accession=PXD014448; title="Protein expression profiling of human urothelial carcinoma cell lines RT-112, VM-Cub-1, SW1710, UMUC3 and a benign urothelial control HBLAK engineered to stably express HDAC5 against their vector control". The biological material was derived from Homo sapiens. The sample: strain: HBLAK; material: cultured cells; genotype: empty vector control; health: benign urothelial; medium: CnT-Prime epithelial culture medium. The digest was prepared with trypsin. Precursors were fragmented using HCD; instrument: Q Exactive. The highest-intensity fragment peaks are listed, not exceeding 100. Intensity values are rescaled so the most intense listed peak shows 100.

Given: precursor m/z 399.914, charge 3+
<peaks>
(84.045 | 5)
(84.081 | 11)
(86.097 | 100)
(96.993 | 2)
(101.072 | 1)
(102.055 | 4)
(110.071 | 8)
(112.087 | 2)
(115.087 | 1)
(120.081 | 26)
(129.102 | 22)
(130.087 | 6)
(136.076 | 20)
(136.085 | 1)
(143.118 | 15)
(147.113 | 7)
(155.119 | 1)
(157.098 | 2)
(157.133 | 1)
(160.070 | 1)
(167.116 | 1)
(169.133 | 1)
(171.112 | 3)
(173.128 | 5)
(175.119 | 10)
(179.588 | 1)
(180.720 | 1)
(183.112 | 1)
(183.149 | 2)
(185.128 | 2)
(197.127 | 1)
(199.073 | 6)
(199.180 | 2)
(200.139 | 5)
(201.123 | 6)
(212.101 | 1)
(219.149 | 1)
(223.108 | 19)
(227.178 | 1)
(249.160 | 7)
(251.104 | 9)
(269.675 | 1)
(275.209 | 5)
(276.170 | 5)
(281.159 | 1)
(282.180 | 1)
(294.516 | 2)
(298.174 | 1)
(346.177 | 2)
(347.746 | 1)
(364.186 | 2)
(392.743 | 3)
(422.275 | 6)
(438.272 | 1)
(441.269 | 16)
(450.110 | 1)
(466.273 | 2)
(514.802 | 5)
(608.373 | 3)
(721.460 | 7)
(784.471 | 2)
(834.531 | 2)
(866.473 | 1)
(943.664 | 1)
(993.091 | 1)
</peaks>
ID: ISYLLSVFKK (99%)
Intensity explained: 66%; Organism: Homo sapiens
Labelled peaks: 84.08 -> imm. K-NH3, 86.10 -> imm. L/I, 120.08 -> imm. F, 129.10 -> y1-H2O, 130.09 -> y1-NH3, 136.08 -> imm. Y, 147.11 -> y1, 173.13 -> a2, 183.11 -> b2-H2O, 201.12 -> b2, 223.11 -> SY-CO internal, 251.10 -> SY internal, 275.21 -> y2, 276.17 -> FK internal, 346.18 -> b3-H2O, 364.19 -> b3, 422.28 -> y3, 608.37 -> y5, 721.46 -> y6